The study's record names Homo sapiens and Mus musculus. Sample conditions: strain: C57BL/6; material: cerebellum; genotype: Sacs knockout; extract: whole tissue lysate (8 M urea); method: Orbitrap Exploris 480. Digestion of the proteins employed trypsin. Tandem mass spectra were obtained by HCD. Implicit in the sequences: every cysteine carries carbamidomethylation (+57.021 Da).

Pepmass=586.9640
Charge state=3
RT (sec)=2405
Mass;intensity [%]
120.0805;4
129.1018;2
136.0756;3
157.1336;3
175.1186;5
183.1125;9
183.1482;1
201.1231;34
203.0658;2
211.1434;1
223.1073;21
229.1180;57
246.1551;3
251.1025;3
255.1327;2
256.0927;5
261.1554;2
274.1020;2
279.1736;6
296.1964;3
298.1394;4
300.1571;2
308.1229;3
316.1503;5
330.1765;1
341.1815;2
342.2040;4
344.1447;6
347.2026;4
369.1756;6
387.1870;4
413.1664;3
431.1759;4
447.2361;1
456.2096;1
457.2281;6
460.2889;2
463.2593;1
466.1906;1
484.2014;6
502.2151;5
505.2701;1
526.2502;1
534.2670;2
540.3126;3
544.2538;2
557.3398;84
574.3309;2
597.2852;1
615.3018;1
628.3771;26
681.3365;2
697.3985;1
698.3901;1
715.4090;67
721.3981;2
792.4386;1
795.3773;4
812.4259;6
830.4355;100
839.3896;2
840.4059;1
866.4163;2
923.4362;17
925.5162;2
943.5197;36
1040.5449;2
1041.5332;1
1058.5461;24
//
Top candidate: KFNALFAQGNYSEAAK - very likely, 90%
Elemental formula: C80H119N21O24 | Precursor error: -2.0 ppm | Matched intensity: 8% | Bond coverage: 5 of 15 | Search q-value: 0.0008 | Neutral mass: 1757.870 Da | Residues whose order the peaks leave open: K1-L5, G9-Y11, S12-K16
What each peak is:
120.0805,Imm-F
129.1018,y1-H2O
136.0756,Imm-Y
201.1231,y2-NH3
505.2701,y5
574.3309,b5
721.3981,b6
792.4386,b7
839.3896,y8
Probable co-eluting peptide: LDIDSAPITAR, 2+, precursor 586.32. Ions: y1 175.1186, b2 229.1180, y2 246.1551, b3 342.2040, y3 347.2026, b4 457.2281, y4 460.2889, y5 557.3398, b6 615.3018, y6 628.3771, y7 715.4090, y8 830.4355, y9 943.5197, y10 1058.5461